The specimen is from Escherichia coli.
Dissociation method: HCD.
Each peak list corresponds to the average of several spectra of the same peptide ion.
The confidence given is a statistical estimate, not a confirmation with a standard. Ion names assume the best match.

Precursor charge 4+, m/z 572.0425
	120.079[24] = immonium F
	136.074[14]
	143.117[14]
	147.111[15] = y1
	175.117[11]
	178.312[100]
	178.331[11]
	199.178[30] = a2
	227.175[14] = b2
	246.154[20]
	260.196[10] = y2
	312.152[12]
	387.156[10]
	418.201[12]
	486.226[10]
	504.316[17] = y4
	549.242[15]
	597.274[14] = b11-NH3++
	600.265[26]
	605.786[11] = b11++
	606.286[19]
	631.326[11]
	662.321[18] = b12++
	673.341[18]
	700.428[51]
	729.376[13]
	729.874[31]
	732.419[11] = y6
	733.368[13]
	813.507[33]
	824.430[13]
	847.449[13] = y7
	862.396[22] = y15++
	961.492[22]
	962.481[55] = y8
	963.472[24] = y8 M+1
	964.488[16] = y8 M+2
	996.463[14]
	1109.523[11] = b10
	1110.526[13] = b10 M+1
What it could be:
1) IITHPNFN[+0.9840]GNTLDN[+0.9840]DIMLIK, possible, 50%
2) IITHPN[+0.9840]FNGNTLDN[+0.9840]DIMLIK, unlikely, 30%
3) IITHPNFNGN[+0.9840]TLDN[+0.9840]DIMLIK, unlikely, 10%
Positional isomers that this scan does not fully resolve.